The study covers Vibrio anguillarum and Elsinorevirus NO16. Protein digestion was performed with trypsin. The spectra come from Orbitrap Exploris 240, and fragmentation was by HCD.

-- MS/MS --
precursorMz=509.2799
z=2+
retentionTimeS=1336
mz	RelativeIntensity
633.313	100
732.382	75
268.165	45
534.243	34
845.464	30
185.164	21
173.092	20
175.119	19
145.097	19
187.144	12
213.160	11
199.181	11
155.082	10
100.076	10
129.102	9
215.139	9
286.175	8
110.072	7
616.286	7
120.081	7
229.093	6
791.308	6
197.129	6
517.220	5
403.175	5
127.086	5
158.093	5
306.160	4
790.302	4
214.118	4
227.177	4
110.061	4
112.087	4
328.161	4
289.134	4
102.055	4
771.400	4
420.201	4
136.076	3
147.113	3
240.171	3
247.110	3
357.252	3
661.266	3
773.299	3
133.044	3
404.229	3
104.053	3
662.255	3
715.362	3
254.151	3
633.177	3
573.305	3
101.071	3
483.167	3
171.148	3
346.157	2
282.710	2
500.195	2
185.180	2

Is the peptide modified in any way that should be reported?
No, none to report.

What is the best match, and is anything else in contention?
  ATLVVNNMR, probability 0.99

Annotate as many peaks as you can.
y1 at 175.119 | y2 at 306.160 | y3 at 420.201 | y4 at 534.243 | y5 at 633.313 | y6 at 732.382 | y7 at 845.464 | b2 at 173.092 | b3 at 286.175 | y1-NH3 at 158.093 | y2-NH3 at 289.134 | y3-NH3 at 403.175 | y4-NH3 at 517.220 | y5-NH3 at 616.286 | b2-H2O at 155.082 | b3-H2O at 268.165 | a2 at 145.097 | int. LV-CO at 185.164 | int. TL-CO at 187.144 | int. TL-H2O at 197.129 | int. LV at 213.160 | int. VN at 214.118 | int. TL at 215.139 | int. NN at 229.093 | int. VNN at 328.161 | M immonium at 104.053 | R-NH3 immonium at 112.087

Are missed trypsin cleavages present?
No missed cleavages.

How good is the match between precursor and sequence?
The calculated m/z equals 509.2791; accordingly, the error equals +1.5 ppm.

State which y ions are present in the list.
y1, y2, y3, y4, y5, y6 and y7.